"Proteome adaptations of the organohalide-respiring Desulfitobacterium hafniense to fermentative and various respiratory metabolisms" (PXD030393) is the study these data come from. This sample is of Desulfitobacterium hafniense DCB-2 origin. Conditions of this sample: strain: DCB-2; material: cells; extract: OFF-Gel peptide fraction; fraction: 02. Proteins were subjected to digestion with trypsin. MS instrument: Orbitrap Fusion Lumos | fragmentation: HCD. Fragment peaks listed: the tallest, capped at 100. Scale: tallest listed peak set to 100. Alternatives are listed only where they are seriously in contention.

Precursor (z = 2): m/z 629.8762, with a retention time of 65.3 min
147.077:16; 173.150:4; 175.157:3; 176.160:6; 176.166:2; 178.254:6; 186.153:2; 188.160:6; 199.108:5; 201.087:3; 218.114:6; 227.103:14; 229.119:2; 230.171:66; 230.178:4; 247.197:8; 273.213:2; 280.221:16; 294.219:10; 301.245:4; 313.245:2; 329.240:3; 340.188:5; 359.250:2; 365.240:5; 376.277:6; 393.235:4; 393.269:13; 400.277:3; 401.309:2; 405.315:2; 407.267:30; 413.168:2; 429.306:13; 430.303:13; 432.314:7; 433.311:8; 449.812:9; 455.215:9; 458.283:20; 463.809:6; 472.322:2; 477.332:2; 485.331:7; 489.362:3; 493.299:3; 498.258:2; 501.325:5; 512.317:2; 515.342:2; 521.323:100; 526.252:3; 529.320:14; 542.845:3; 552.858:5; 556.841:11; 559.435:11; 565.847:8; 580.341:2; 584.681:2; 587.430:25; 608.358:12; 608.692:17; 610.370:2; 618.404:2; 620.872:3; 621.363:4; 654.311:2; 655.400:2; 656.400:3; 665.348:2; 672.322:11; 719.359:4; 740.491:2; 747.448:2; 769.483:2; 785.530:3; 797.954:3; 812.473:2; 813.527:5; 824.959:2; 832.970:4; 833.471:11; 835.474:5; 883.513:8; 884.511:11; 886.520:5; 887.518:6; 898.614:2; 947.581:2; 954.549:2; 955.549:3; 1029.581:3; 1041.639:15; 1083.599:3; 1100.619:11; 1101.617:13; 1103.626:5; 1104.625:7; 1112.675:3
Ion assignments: 147.08 -> y1 | 201.09 -> y2-NH3 | 218.11 -> y2 | 230.17 -> whole tag | 340.19 -> internal-PEL | 455.22 -> internal-PELD | 463.81 -> b4++ | 512.32 -> b5-H2O++ | 521.32 -> b5++ | 526.25 -> internal-PELDA | 556.84 -> b6++ | 559.44 -> a1 | 587.43 -> b1 | 620.87 -> p-H2O++ | 621.36 -> p-NH3++ | 654.31 -> y6-H2O | 672.32 -> y6 | 785.53 -> a3 | 813.53 -> b3 | 1041.64 -> b5 | 1112.68 -> b6
Possible sequences: {"(tmt)-K(tmt)PELDAQ": "probable, 90%"}
Modifications: a TMT 6/10/11-plex tag on the N-terminus and a TMT 6/10/11-plex tag on K1; Formula: C50[13C]8H97N11[15N]2O17; Calculated mass: 1257.7334 Da; Share of listed intensity explained: 41%; Species: Desulfitobacterium hafniense; Measured neutral mass: 1257.738 Da; Residues the ladder does not order: P2-E3